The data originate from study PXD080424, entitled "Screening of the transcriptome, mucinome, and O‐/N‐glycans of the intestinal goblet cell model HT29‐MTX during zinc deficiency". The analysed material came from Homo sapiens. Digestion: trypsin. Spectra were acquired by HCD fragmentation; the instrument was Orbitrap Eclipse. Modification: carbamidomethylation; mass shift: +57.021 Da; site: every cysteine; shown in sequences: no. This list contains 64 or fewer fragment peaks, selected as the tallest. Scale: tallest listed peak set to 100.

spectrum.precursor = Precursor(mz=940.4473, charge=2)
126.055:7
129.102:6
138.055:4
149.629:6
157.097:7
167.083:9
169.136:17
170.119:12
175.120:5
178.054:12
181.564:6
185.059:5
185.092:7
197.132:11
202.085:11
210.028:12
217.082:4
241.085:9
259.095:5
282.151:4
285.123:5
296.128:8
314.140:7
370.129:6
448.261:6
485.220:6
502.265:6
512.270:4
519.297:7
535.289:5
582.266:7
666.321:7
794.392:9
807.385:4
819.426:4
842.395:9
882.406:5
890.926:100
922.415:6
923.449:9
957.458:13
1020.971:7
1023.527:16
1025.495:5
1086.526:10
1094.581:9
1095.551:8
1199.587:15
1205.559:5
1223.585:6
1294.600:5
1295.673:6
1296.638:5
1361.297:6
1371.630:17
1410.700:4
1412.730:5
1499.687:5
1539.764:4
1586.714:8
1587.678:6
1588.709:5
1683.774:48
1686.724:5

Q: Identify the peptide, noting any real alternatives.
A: {"VPPSQGDLEYQMSTTAR": "99%"}

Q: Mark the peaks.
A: 157.097 internal PS-CO; 167.083 internal PS-H2O; 169.136 a2; 175.120 y1; 185.092 internal PS; 197.132 b2; 448.261 y4; 535.289 y5; 666.321 y6; 794.392 b8; 842.395 y15(2+); 882.406 y16-NH3(2+); 890.926 y16(2+); 923.449 b9; 957.458 y8; 1086.526 b10; 1199.587 y10; 1371.630 y12; 1499.687 y13; 1586.714 y14; 1683.774 y15

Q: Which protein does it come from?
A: Junction plakoglobin (JUP, P14923), residues 65 to 81.

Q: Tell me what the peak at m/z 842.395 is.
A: The annotation at m/z 842.395 is y15(2+), which stands for the last 15 residues (PSQGDLEYQMSTTAR), charge 2+.

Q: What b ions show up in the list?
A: b2, b8, b9 and b10.

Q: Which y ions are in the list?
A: y1, y4, y5, y6, y8, y10, y12, y13, y14, y15 and y16.